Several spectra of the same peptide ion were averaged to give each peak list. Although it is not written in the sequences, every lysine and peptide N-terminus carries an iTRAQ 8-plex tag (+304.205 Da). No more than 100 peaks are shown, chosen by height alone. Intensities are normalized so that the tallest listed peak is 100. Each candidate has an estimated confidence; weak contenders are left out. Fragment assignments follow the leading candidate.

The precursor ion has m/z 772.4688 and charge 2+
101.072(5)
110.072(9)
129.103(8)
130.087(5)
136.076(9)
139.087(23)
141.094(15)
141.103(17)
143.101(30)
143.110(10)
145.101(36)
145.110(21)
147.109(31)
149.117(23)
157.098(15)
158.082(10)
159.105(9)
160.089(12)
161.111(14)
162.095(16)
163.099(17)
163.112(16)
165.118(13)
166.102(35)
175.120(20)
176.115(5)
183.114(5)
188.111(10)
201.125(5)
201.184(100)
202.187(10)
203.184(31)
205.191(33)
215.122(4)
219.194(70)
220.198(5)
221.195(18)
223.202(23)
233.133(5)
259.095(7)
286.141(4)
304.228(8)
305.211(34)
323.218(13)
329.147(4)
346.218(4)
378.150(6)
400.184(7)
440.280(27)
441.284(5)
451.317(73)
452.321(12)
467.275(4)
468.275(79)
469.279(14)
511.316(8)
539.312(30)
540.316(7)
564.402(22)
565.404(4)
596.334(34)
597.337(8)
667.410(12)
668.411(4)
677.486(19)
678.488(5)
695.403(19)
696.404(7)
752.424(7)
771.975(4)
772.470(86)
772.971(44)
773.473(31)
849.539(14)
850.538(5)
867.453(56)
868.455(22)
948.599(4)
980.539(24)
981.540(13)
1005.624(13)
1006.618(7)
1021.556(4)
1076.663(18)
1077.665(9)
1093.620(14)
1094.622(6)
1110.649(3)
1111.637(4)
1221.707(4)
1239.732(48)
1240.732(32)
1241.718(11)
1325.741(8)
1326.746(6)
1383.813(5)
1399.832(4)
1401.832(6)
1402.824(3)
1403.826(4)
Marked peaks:
451.32 → y1 +K
564.40 → y2 +I
677.49 → y3 +I
849.54 → y5 +GD
948.60 → y6 +V
1005.62 → y7 +G
1076.66 → y8 +A
468.28 → b1 +Y
539.31 → b2 +A
596.33 → b3 +G
695.40 → b4 +V
752.42 → b5 +G
867.45 → b6 +D
980.54 → b7 +I
1093.62 → b8 +I
440.28 → a1
511.32 → a2
667.41 → a4
772.47 → prec(2+)
286.14 → GDI internal
329.15 → GVGD internal
136.08 → imm(Y)
305.21 → intact tag
441.28 → a1 M+1
452.32 → y1 M+1
469.28 → b1 M+1
540.32 → b2 M+1
565.40 → y2 M+1
597.34 → b3 M+1
668.41 → a4 M+1
678.49 → y3 M+1
696.40 → b4 M+1
772.97 → prec(2+) M+1
773.47 → prec(2+) M+2
850.54 → y5 M+1
868.46 → b6 M+1
981.54 → b7 M+1
1006.62 → y7 M+1
1077.67 → y8 M+1
1094.62 → b8 M+1
Proposed peptide: YAGVGDIIK
Chance of being right: 0.99
Formula: C57[13C]14H118N16[15N]2O19
Backbone bonds with an ion: 8 of 8

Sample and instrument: In terms of species, the sample is from Escherichia coli. Ions fragmented via HCD.